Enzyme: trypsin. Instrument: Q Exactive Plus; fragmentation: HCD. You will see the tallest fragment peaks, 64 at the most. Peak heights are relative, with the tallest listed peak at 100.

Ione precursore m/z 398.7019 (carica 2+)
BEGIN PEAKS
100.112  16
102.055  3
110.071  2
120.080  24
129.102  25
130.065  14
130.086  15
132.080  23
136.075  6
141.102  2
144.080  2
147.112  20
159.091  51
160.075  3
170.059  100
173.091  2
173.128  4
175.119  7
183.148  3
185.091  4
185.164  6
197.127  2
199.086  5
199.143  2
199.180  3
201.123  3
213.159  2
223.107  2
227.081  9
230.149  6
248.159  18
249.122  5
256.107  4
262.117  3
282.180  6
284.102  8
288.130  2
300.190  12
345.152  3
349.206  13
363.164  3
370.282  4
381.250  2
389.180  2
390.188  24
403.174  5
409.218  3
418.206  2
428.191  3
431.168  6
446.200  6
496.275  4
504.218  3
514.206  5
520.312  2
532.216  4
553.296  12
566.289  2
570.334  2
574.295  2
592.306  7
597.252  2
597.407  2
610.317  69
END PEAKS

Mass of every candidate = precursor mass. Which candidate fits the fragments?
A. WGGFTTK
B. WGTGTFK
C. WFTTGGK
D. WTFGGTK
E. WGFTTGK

WGGFTTK, listed as A. The number of matched b and y ions is 6 for A, 4 for B, 2 for C, 4 for D and 3 for E.

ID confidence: 0.99
Labelled peaks: 120.080 immonium F; 129.102 y1-H2O; 130.086 y1-NH3; 147.112 y1; 159.091 immonium W; 230.149 y2-H2O; 248.159 y2; 249.122 FT internal; 262.117 GGF internal; 349.206 y3; 363.164 GGFT internal; 390.188 precursor-NH3++; 496.275 y4; 553.296 y5; 592.306 y6-H2O; 610.317 y6